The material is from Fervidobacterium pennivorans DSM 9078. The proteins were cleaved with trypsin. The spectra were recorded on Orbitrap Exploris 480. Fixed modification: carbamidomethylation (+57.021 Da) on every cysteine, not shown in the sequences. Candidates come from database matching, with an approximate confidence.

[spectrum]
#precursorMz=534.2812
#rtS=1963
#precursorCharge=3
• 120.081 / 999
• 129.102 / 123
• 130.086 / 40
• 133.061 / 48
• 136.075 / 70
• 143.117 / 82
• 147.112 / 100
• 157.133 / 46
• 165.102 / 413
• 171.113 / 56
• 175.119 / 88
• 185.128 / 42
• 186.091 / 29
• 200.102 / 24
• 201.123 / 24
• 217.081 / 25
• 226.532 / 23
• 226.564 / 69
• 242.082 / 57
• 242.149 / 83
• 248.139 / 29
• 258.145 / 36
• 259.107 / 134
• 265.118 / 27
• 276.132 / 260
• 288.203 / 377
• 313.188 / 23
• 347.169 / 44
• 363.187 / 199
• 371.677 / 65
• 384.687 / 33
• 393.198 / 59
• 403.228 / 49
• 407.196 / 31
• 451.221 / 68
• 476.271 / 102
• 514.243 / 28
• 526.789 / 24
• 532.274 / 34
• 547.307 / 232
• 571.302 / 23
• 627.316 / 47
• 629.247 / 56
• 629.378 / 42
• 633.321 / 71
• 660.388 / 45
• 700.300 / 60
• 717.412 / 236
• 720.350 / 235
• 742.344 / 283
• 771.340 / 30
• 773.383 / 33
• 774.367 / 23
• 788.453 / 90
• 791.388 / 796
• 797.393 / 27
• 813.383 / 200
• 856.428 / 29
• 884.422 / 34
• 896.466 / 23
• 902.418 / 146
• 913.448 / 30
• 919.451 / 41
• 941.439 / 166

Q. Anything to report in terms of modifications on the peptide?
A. The answer is no.

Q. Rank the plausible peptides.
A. INRAGDDAAGLAISEK
Estimated confidence: secure, 99%

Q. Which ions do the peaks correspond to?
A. y_1-18 at 129.102 | y_1-17 at 130.086 | y_1 at 147.112 | AAG internal at 200.102 | AGL internal at 242.149 | b_5-17^2 at 248.139 | y_2-18 at 258.145 | AAGL internal at 313.188 | y_3 at 363.187 | b_7^2 at 371.677 | b_8^2 at 407.196 | y_4 at 476.271 | y_5 at 547.307 | b_6 at 627.316 | y_6 at 660.388 | y_7 at 717.412 | b_7 at 742.344 | y_8 at 788.453 | b_8 at 813.383 | a_9 at 856.428 | b_9 at 884.422 | a_10 at 913.448 | b_10 at 941.439
Apparently also in the isolation window: FQASTEDLR (2+, m/z 533.76): y_1 at 175.119 | b_2 at 276.132 | y_2 at 288.203 | b_3 at 347.169 | y_3 at 403.228 | y_4 at 532.274 | y_5 at 633.321 | y_6 at 720.350 | y_7 at 791.388 | y_8 at 919.451